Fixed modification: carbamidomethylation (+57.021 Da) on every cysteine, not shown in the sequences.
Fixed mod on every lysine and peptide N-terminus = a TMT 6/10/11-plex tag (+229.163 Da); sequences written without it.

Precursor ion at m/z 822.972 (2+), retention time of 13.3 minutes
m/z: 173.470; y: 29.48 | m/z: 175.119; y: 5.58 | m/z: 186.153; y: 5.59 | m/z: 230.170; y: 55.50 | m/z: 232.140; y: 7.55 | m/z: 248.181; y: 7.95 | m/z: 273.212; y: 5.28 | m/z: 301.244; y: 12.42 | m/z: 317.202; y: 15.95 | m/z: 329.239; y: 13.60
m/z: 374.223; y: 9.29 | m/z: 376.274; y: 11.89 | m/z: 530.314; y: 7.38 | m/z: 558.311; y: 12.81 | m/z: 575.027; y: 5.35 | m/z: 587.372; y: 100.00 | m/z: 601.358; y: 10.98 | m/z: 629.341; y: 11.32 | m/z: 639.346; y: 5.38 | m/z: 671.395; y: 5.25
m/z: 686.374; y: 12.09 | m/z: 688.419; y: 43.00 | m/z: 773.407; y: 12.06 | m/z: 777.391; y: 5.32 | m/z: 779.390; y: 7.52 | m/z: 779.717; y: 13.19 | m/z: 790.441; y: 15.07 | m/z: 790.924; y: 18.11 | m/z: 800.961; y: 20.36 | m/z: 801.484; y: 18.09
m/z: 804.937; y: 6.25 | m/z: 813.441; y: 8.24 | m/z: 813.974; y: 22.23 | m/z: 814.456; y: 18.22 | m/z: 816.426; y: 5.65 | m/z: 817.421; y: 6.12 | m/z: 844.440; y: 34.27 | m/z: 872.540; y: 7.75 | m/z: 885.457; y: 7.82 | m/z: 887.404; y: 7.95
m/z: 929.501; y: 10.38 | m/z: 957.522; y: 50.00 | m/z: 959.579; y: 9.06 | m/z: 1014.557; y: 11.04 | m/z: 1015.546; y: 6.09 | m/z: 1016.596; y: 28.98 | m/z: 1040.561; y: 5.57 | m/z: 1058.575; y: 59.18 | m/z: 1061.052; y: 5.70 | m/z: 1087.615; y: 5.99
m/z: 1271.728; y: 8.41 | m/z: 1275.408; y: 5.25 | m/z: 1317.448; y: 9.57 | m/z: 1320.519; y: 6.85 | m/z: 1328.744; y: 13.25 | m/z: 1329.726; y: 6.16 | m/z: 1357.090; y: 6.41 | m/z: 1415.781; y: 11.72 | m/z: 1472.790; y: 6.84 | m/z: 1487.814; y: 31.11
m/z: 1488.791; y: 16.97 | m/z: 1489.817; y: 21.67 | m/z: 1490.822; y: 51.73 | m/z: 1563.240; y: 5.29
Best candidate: SGPSAGSAITPGGK, 0.99
PTMs: only the fixed ones
Monoisotopic mass: 1643.9248 Da
Share of listed intensity explained: 55%
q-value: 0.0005
Assigned peaks:
ion	m/z
whole tag	230.170
b1	317.202
b2	374.223
y1	376.274
a4	530.314
b4	558.311
y4	587.372
b5	629.341
y5-NH3	671.395
b6	686.374
y5	688.419
b7	773.407
prec-H2O 2+	813.974
prec-NH3 2+	814.456
b8	844.440
y7	872.540
b9	957.522
y8	959.579
y9	1016.596
b10-H2O	1040.561
b10	1058.575
y10	1087.615
y12	1271.728
y13	1328.744

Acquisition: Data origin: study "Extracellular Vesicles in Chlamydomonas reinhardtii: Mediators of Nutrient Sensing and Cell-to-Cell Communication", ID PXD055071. In terms of species, the sample is from Chlamydomonas reinhardtii. Experimental condition: material: extracellular vesicles from culture medium. Digestion protease: trypsin. Data were collected with HCD fragmentation on Orbitrap Fusion.